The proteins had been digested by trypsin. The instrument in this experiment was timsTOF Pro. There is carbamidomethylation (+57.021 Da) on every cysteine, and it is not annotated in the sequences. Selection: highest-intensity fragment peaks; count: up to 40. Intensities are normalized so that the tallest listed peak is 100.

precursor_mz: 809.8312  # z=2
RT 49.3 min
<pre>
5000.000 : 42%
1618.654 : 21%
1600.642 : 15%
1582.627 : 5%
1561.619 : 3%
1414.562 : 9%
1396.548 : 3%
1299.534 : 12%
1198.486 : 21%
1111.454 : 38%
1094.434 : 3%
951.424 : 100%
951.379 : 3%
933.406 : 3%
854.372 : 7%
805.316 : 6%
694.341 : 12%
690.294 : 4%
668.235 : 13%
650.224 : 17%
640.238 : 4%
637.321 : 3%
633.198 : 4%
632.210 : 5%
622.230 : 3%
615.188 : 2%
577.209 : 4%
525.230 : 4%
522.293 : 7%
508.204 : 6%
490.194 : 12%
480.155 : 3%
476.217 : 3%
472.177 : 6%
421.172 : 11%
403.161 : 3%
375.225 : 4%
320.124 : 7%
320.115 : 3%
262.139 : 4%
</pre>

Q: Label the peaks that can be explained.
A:
951.424	y8
1111.454	y9
1198.486	y10
1618.654	precursor
650.224	b6-H2O
668.235	b6
490.194	b5-H2O
694.341	y6
1299.534	y11
421.172	b4
1414.562	y12
320.124	b3
854.372	y7
522.293	y4
508.204	b5
262.139	y2
375.225	y3
640.238	a6
577.209	PCGDF internal
690.294	PCGDFI internal
476.217	y8^2+
403.161	b4-H2O
1396.548	y12-H2O
1561.619	y13
480.155	CGDF internal
933.406	y8-H2O
637.321	y5
1094.434	y9-NH3

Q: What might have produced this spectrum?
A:
1. GFDTSCPCGDFIDK - very high, 99%

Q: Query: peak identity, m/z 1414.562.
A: m/z 1414.562 represents y12, namely the last 12 residues (DTSCPCGDFIDK), charge 1+.

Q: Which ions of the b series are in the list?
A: b3, b4, b5 and b6.

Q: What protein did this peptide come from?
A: Oxaloacetate tautomerase FAHD1, mitochondrial (EDS130_LOCUS17710, A0A814KUP7, Adineta ricciae), residues 119 to 132 (not unique: other genes encoding it, 3).

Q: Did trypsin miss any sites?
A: Missed sites: 0.